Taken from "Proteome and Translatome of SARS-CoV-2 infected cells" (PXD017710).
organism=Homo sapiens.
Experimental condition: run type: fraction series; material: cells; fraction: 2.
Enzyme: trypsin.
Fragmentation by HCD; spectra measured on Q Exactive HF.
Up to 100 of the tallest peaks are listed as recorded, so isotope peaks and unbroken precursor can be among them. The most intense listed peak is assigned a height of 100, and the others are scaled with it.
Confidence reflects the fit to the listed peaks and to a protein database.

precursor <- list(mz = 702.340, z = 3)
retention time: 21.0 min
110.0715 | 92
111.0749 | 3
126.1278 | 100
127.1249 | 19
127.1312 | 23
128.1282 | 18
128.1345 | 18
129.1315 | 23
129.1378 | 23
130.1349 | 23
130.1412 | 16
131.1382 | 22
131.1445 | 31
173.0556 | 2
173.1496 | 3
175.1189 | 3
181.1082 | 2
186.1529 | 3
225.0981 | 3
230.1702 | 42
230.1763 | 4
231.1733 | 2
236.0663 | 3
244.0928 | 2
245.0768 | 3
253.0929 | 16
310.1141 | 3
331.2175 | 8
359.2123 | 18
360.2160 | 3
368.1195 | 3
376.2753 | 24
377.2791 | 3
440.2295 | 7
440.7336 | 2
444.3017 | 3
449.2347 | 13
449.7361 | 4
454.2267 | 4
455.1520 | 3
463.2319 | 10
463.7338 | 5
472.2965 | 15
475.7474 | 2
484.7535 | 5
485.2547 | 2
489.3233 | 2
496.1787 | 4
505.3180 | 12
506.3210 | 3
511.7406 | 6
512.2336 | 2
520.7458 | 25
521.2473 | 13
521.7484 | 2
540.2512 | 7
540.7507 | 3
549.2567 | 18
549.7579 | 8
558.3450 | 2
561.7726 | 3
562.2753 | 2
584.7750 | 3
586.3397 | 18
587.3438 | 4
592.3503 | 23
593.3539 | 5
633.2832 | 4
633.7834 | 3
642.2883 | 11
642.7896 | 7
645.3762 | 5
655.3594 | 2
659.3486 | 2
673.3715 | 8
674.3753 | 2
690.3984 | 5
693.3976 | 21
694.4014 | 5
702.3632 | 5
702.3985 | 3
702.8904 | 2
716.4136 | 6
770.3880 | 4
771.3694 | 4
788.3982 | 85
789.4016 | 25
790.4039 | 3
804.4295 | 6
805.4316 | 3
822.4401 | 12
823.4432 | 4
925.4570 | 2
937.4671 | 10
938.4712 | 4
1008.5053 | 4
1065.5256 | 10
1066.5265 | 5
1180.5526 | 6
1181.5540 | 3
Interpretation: (tmt)-ELNSN(deam)HDGADETSEK(tmt) [0.99]
Modifications: a TMT 6/10/11-plex tag on the N-terminus, deamidation on N5 and a TMT 6/10/11-plex tag on K15; Molecular formula: C80[13C]8H139N21[15N]2O36; Explained intensity: 92%; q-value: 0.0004; From protein: Isoform 2 of Protein SET (SET, Q01105-2); Location: 12-26; Species: Homo sapiens; Precursor neutral mass: 2103.998 Da; Residues the ladder does not order: none
Peak annotations:
110.0715	imm(H)
111.0749	imm(H) 13C
126.1278	tag reporter
127.1249	tag reporter
127.1312	tag reporter
128.1282	tag reporter
128.1345	tag reporter
129.1315	tag reporter
129.1378	tag reporter
130.1349	tag reporter
130.1412	tag reporter
131.1382	tag reporter
131.1445	tag reporter
173.0556	int DG
225.0981	int N(deam)H-CO
230.1702	intact tag
231.1733	intact tag 13C
244.0928	int DGA
245.0768	int DE
253.0929	int N(deam)H
310.1141	int HDG
331.2175	a1
359.2123	b1
360.2160	b1 13C
368.1195	int N(deam)HD
376.2753	y1
377.2791	y1 13C
444.3017	a2
454.2267	b6-H2O++
455.1520	int SN(deam)HD
463.2319	b6++
463.7338	b6++ 13C
472.2965	b2
505.3180	y2
506.3210	y2 13C
511.7406	b7-H2O++
512.2336	b7-NH3++
520.7458	b7++
521.2473	b7++ 13C
521.7484	b7++ 13C2
540.2512	b8-H2O++
540.7507	b8-H2O++ 13C
549.2567	b8++
549.7579	b8++ 13C
558.3450	a3
584.7750	b9++
586.3397	b3
587.3438	b3 13C
592.3503	y3
593.3539	y3 13C
633.2832	b10-H2O++
633.7834	b10-H2O++ 13C
642.2883	b10++
642.7896	b10++ 13C
645.3762	a4
655.3594	b4-H2O
673.3715	b4
674.3753	b4 13C
693.3976	y4
694.4014	y4 13C
770.3880	b5-H2O
771.3694	b5-NH3
788.3982	b5
789.4016	b5 13C
790.4039	b5 13C2
804.4295	y5-H2O
805.4316	y5-H2O 13C
822.4401	y5
823.4432	y5 13C
925.4570	b6
937.4671	y6
938.4712	y6 13C
1008.5053	y7
1065.5256	y8
1066.5265	y8 13C
1180.5526	y9
1181.5540	y9 13C